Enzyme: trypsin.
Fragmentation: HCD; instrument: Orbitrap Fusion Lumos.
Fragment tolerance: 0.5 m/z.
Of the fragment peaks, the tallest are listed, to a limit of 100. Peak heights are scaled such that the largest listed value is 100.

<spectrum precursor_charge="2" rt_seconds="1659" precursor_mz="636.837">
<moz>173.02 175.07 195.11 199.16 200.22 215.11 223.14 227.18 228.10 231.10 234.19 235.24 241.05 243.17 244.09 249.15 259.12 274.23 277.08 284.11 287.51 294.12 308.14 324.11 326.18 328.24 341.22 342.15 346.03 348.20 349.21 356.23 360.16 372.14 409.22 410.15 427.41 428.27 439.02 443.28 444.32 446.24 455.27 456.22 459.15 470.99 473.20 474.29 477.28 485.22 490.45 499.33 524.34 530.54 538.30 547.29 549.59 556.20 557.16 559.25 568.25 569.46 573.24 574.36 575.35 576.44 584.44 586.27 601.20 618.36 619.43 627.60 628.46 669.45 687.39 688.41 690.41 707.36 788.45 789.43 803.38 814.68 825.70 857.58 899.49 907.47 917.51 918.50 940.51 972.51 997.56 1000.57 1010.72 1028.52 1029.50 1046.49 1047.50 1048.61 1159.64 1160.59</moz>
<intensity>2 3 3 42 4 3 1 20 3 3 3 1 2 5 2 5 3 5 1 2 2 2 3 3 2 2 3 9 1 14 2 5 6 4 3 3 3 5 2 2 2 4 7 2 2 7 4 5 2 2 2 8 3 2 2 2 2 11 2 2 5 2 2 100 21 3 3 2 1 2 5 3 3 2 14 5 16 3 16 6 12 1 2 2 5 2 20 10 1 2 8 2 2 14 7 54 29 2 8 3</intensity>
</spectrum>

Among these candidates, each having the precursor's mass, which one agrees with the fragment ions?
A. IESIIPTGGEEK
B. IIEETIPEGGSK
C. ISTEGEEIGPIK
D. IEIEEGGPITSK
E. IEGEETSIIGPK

Best fit: B

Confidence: almost certain, 99%
Annotation:
- y2, 234.19
- y4, 348.20
- y5, 477.28
- y6, 574.36
- y7, 687.39
- y8, 788.45
- y9, 917.51
- y10, 1046.49
- y11, 1159.64
- b2, 227.18
- b3, 356.23
- y3-17, 274.23
- y6-18, 556.20
- y9-18, 899.49
- y10-18, 1028.52
- b5-18, 568.25
- a2, 199.16
- y6-18+i, 557.16
- y6+i, 575.35
- y7+i, 688.41
- y8+i, 789.43
- y9+i, 918.50
- y10+i, 1047.50
- y11+i, 1160.59